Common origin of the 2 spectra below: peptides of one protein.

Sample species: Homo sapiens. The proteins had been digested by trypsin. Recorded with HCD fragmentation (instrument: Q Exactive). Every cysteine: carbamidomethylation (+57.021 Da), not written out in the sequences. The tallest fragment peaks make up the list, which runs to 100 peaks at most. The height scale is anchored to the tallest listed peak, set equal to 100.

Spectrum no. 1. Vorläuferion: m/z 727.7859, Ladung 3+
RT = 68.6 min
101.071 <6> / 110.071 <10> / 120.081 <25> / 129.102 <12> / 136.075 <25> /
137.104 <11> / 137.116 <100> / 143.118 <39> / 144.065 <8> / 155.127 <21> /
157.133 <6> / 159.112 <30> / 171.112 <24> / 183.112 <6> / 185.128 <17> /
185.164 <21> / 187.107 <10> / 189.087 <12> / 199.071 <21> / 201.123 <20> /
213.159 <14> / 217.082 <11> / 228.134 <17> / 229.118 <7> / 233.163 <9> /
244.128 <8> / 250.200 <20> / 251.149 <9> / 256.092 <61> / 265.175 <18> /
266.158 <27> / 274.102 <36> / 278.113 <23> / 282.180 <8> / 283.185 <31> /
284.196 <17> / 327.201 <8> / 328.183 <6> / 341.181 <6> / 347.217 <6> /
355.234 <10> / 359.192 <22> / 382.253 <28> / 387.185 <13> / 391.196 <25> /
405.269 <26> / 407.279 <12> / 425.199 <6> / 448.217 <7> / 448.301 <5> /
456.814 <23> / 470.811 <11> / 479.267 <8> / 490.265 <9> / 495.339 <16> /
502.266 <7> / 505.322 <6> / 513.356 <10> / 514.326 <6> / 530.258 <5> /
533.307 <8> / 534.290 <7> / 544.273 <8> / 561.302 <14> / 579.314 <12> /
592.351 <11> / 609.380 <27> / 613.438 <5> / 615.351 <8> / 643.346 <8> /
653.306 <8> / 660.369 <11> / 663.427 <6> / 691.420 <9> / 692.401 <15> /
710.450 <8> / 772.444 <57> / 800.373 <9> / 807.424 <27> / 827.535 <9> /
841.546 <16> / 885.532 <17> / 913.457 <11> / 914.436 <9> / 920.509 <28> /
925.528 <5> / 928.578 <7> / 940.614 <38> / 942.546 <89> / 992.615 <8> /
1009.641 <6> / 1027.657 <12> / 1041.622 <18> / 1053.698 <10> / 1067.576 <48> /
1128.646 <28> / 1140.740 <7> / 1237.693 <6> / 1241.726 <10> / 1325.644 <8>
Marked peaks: imm Q (101.07) | imm Y (136.08) | y1-H2O+ (137.12) | y1+ (155.13) | int SVG (244.13) | b2+ (250.20) | y2-H2O+ (265.18) | y2-NH3+ (266.16) | y2+ (283.19) | int NLV (327.20) | int DIV (328.18) | y3+ (382.25) | int IYN (391.20) | int GIYN (448.22) | b8++ (470.81) | int LNK[Label:13C(6)15N(2)]D (479.27) | int YNLV (490.27) | y4+ (495.34) | y5-NH3+ (592.35) | y5+ (609.38) | b5+ (613.44) | b6-H2O+ (710.45) | y6+ (772.44) | b7+ (841.55) | y7+ (885.53) | y8-NH3+ (925.53) | b8+ (940.61) | y8+ (942.55) | y9+ (1041.62) | b9+ (1053.70) | y10+ (1128.65) | b10+ (1140.74) | y11+ (1241.73)
Top hit: LK[Label:13C(6)15N(2)]LNK[Label:13C(6)15N(2)]DIVISVGIYNLVQK[Label:13C(6)15N(2)] 0.99

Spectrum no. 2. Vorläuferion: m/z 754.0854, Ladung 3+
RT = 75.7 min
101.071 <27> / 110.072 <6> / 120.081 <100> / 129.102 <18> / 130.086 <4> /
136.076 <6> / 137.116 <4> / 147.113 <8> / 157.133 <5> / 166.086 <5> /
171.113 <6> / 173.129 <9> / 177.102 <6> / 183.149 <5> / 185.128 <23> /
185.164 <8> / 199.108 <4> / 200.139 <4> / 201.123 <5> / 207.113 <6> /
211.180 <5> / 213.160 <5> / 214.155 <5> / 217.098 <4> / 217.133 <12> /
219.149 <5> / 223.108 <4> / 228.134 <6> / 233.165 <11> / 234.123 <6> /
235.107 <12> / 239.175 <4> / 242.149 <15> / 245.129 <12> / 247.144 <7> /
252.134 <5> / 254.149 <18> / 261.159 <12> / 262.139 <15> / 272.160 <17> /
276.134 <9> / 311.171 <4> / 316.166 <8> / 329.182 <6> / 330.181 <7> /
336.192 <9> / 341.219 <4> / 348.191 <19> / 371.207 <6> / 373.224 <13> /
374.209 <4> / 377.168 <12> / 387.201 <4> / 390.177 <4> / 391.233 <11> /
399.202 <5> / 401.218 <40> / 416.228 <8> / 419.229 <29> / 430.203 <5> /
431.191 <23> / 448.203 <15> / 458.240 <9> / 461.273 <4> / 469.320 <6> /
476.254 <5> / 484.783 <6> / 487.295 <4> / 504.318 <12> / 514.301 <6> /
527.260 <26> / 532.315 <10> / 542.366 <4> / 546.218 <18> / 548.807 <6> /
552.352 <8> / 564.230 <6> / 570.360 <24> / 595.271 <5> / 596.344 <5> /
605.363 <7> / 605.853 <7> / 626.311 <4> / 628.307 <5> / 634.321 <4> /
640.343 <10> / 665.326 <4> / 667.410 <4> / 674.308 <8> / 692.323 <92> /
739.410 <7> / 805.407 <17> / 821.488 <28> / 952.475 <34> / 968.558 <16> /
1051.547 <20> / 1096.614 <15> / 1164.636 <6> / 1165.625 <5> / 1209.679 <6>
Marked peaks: imm Q (101.07) | imm F (120.08) | y1-H2O+ (129.10) | y1-NH3+ (130.09) | y1+ (147.11) | int TP-CO (171.11) | int VT-CO (173.13) | int LV-CO (185.16) | int TP (199.11) | int QV-CO (200.14) | int VT (201.12) | int LV (213.16) | int IQ-CO (214.16) | int PF-CO (217.13) | int VF-CO (219.15) | int QV (228.13) | int FL-CO (233.17) | int IQ (242.15) | int PF (245.13) | int VF (247.14) | int PPG (252.13) | int FL (261.16) | y2+ (262.14) | int FQ (276.13) | int QVT-H2O (311.17) | int PFA (316.17) | int QVT (329.18) | int IQV (341.22) | y3+ (377.17) | int PPGF (399.20) | int PFAD (431.19) | y4+ (448.20) | b9++ (484.78) | int PPGFQ (527.26) | a5+ (542.37) | int PFADD (546.22) | b10++ (548.81) | b5-H2O+ (552.35) | b5+ (570.36) | y5+ (595.27) | b11-H2O++ (596.34) | int PPGFQL (640.34) | b6+ (667.41) | y6-H2O+ (674.31) | y6+ (692.32) | y7+ (805.41) | b8+ (821.49) | y8+ (952.48) | b9+ (968.56) | y9+ (1051.55) | b10+ (1096.61) | y10+ (1164.64)
Top hit: KIQVTPPGFQLVFLPFADDK 0.99

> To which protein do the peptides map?
X-ray repair cross-complementing protein 6 (XRCC6, P12956).

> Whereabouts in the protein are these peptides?
LKLNKDIVISVGIYNLVQK (261-279), KIQVTPPGFQLVFLPFADDK (424-443).

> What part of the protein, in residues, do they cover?
Coverage: 39 of 609 residues, 6%.